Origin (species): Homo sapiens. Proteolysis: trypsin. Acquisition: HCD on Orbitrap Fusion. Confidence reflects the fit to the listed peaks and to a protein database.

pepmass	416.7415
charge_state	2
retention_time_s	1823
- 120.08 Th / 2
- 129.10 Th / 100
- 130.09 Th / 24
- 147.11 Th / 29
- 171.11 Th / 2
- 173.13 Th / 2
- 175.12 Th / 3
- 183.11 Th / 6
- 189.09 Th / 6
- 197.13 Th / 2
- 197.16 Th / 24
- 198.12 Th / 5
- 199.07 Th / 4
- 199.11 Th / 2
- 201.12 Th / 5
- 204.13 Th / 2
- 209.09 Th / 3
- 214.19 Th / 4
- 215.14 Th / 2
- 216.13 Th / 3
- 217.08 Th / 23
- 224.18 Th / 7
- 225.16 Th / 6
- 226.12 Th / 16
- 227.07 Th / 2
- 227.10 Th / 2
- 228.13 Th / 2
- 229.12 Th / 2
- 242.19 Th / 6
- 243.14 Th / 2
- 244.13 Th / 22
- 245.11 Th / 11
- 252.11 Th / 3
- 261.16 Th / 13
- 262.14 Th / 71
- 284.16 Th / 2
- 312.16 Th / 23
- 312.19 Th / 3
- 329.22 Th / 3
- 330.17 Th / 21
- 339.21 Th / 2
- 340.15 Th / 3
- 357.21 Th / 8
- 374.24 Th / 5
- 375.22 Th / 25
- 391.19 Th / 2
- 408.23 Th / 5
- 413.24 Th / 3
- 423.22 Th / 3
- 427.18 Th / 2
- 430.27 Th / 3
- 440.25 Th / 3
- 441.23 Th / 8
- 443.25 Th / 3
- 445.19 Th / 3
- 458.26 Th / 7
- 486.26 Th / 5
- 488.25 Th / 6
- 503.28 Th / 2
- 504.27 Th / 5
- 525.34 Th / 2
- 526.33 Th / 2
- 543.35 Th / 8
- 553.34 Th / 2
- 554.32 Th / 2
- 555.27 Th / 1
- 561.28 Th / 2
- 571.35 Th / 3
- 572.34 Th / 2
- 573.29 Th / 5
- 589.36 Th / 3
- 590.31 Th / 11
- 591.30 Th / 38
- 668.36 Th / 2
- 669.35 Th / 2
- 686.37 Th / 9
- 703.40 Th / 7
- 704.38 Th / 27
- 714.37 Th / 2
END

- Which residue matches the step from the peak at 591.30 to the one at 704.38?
  Subtraction gives 113.08, which matches the residue mass of leucine or isoleucine (L/I) (113.08).

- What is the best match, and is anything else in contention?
  1) KISELDK | very strong, 99%

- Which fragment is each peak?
  147.11 y1+, 262.14 y2+, 375.22 y3+, 504.27 y4+, 591.30 y5+, 704.38 y6+, 242.19 b2+, 329.22 b3+, 458.26 b4+, 571.35 b5+, 686.37 b6+, 129.10 y1-H2O+, 130.09 y1-NH3+, 244.13 y2-H2O+, 245.11 y2-NH3+, 357.21 y3-H2O+, 486.26 y4-H2O+, 573.29 y5-H2O+, 224.18 b2-H2O+, 225.16 b2-NH3+, 312.19 b3-NH3+, 440.25 b4-H2O+, 441.23 b4-NH3+, 553.34 b5-H2O+, 554.32 b5-NH3+, 668.36 b6-H2O+, 669.35 b6-NH3+, 214.19 a2+, 430.27 a4+, 543.35 a5+, 408.23 precursor-NH3++, 173.13 internal IS-CO, 183.11 internal IS-H2O, 189.09 internal SE-CO, 199.07 internal SE-H2O, 201.12 internal IS, 217.08 internal SE, 229.12 internal LD, 312.16 internal ISE-H2O, 330.17 internal ISE, 443.25 internal ISEL, 445.19 internal SELD

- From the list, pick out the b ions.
  b2, b3, b4, b5 and b6.